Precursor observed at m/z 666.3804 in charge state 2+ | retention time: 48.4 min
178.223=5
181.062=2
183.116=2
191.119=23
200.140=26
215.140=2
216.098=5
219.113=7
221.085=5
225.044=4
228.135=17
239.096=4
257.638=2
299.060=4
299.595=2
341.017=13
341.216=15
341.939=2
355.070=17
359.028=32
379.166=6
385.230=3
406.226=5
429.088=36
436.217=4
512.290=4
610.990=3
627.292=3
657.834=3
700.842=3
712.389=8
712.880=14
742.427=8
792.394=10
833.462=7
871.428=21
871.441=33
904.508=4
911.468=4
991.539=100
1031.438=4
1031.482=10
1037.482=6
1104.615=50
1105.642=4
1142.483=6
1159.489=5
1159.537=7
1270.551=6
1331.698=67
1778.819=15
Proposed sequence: NLISATNVLSTAK (probable)
PTMs: none; Chemical formula: C57H102N16O20; Share of listed intensity explained: 35%; Bond coverage: 5 of 12; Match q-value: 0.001; From protein: AT31531p (Liprin-beta, Q9VU88); Species: Drosophila melanogaster; Neutral mass: 1330.746 Da
What each peak is: 406.226 y4, 833.462 y8, 904.508 y9, 991.539 y10, 1104.615 y11, 228.135 b2, 341.216 b3, 200.140 a2

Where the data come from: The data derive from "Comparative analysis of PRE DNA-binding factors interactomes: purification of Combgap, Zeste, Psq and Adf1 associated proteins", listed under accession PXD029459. Sample species: Drosophila melanogaster. Recorded for this sample: strain: S2 cells; material: nuclear extract; extract: immunoprecipitation eluate. Protease for the digest: trypsin. Spectra were acquired on Orbitrap Fusion Lumos.